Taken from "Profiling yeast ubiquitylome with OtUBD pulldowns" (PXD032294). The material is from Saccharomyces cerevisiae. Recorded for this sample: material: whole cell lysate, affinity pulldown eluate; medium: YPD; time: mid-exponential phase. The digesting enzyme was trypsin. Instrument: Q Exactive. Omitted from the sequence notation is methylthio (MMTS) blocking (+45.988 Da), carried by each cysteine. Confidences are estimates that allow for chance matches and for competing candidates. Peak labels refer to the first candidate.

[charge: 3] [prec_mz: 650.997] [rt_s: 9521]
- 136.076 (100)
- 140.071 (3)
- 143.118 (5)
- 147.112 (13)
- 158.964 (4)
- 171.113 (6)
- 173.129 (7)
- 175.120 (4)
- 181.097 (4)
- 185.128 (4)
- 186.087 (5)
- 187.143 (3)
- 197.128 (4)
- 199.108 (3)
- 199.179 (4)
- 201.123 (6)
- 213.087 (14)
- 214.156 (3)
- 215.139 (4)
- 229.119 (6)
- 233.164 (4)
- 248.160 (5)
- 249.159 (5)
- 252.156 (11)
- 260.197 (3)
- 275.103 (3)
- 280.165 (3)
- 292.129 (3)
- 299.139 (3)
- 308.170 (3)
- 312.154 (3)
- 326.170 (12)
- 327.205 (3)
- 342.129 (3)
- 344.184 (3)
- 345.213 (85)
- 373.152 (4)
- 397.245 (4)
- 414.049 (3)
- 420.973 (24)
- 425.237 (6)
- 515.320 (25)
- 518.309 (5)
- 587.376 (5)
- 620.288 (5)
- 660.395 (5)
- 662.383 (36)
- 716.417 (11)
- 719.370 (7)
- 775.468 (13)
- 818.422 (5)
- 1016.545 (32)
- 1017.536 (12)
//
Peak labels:
147.112  y1 +K
248.160  y2 +T
345.213  y3 +P
515.320  y5 +GI
662.383  y6 +F
775.468  y7 +L
344.184  b3 +ETL
327.205  y3-H2O
249.159  y5-H2O^2
213.087  b2-H2O
326.170  b3-H2O
425.237  b4-H2O
143.118  int. GI-CO
171.113  int. GI
181.097  int. PT-H2O
187.143  int. TL-CO
197.128  int. TL-H2O
199.108  int. PT
201.123  int. VE-CO
215.139  int. TL
229.119  int. VE
136.076  Y immonium
Top hit: ETLVEYDYYLFGIPTK
Confidence: high
Molecular formula: C94H135N17O28 | Monoisotopic mass: 1949.9662 Da | Explained intensity: 65% | Source protein: Protein RFS1 (RFS1, P38234) | Location: 73-88 | Observed mass: 1949.969 Da | Order not shown by the fragments: E1-L3, V4-Y9, G12-I13